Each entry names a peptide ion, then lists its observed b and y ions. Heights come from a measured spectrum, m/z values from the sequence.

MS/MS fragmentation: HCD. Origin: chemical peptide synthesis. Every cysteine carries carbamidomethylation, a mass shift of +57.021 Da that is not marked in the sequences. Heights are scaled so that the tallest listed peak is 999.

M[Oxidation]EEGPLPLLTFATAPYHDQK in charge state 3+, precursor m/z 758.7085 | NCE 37
147.113	120	y1
275.171	110	y2
277.085	270	b2
390.198	120	y3
394.190	100	y6^2
406.128	190	b3
463.149	50	b4
527.257	360	y4
673.286	509	b6
690.321	110	y5
696.351	40	y12^2
770.339	110	b7
787.373	999	y6
801.420	50	y14^2
858.410	290	y7
883.423	240	b8
959.458	280	y8
1030.495	320	y9
1177.564	170	y10
1278.611	200	y11
1601.832	40	y14

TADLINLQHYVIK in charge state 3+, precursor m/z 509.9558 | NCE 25
147.113	40	y1
173.092	240	b2
260.197	30	y2
288.119	90	b3
359.265	10	y3
401.203	20	b4
450.769	10	y7^2
507.790	100	y8^2
522.329	20	y4
564.332	200	y9^2
620.874	140	y10^2
659.388	40	y5
678.388	999	y11^2
713.906	220	y12^2
787.446	40	y6
900.530	30	y7
1014.573	60	y8
1127.657	10	y9

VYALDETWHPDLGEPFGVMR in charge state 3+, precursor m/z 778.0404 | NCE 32
175.119	80	y1
263.139	799	b2
306.159	30	y2
334.176	380	b3
353.689	40	y6^2
405.228	10	y3
462.249	50	y4
609.318	90	y5
677.832	190	y12^2
706.370	370	y6
770.872	30	y13^2
821.396	60	y14^2
885.917	80	y15^2
892.435	130	y8
943.431	170	y16^2
999.973	160	y17^2
1005.519	230	y9
1035.491	310	y18^2
1117.023	70	y19^2
1120.546	70	y10
1217.598	999	y11
1354.657	160	y12
1540.737	30	y13
1641.784	10	y14

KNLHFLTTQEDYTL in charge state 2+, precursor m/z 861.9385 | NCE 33
132.102	144	y1
233.150	999	y2
243.145	72	b2
356.229	169	b3
396.213	36	y3
427.748	72	b7^2
478.272	60	b8^2
493.288	638	b4
542.301	229	b9^2
606.822	205	b10^2
640.357	554	b5
664.336	867	b11^2
745.867	108	b12^2
753.441	590	b6
796.391	60	b13^2
854.488	349	b7
955.536	193	b8
1083.595	144	b9
1212.637	120	b10
1327.664	289	b11
1490.727	60	b12

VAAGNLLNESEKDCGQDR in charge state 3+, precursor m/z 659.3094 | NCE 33
171.113	999	b2
175.119	430	y1
242.150	120	b3
290.146	90	y2
475.226	230	y4
547.730	110	y9^2
612.251	130	y10^2
635.257	679	y5
669.273	569	y11^2
725.815	649	y12^2
750.284	529	y6
782.357	280	y13^2
839.378	200	y14^2
867.889	539	y15^2
878.378	290	y7
903.408	859	y16^2
938.926	380	y17^2
1007.421	110	y8
1094.453	420	y9
1223.496	310	y10
1337.539	649	y11
1450.623	330	y12

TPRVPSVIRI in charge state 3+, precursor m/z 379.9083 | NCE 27
201.147	10	y3^2
227.642	40	b4^2
250.681	10	y4^2
276.169	20	b5^2
288.203	150	y2
319.685	30	b6^2
342.724	60	y6^2
355.209	110	b3
401.287	440	y3
454.277	310	b4
470.309	110	y8^2
500.355	270	y4
518.835	999	y9^2
587.388	330	y5
638.362	130	b6
684.440	100	y6
737.430	10	b7
783.509	20	y7

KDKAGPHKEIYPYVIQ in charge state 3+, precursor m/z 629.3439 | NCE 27
147.076	360	y1
244.129	50	b2
260.160	170	y2
443.261	10	b4
552.812	20	b10^2
634.343	90	b11^2
682.870	30	b12^2
734.394	20	b7
757.904	20	y13^2
764.401	360	b13^2
813.936	999	b14^2
821.951	20	y14^2
870.478	300	b15^2
1104.616	10	b10
1267.679	40	b11